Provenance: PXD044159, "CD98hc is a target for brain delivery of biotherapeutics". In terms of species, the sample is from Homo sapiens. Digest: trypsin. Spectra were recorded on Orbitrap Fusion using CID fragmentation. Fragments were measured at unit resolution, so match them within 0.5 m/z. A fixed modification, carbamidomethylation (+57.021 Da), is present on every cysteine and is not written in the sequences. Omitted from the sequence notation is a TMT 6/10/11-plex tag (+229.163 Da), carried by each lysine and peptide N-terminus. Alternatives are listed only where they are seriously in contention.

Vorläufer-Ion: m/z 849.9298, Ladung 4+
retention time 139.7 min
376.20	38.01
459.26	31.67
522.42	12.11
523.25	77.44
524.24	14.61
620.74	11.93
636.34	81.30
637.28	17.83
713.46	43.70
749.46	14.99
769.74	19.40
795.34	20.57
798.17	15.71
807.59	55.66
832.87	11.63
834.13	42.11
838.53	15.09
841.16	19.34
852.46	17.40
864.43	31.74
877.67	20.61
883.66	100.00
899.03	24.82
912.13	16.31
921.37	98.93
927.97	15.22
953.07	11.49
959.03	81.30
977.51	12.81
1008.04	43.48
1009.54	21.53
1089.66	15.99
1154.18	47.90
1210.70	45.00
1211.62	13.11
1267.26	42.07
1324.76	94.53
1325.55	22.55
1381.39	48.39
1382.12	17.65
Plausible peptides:
1) GPEGPQGPPGHQGPPGPDECEILDIIM[Oxidation]K - very high, 99%
Monoisotopic mass: 3395.6896 Da
Error: +0.2 ppm
Matched intensity: 50%
Bonds covered: 13 of 27
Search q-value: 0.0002
Protein: Collagen alpha-1(VI) chain (COL6A1, P12109)
Location: 575-602
Organism: Homo sapiens
Measured neutral mass: 3395.690 Da
Annotation: y1+ 376.20; y2+ 523.25; y2+ isotope 524.24; b11++ 620.74; y3+ 636.34; y3+ isotope 637.28; b13++ 713.46; y4+ 749.46; b6+ 795.34; b7+ 852.46; y5+ 864.43; y6+ 977.51; b19++ 1009.54; b20++ 1089.66; b21++ 1154.18; b22++ 1210.70; b23++ 1267.26; b24++ 1324.76; b25++ 1381.39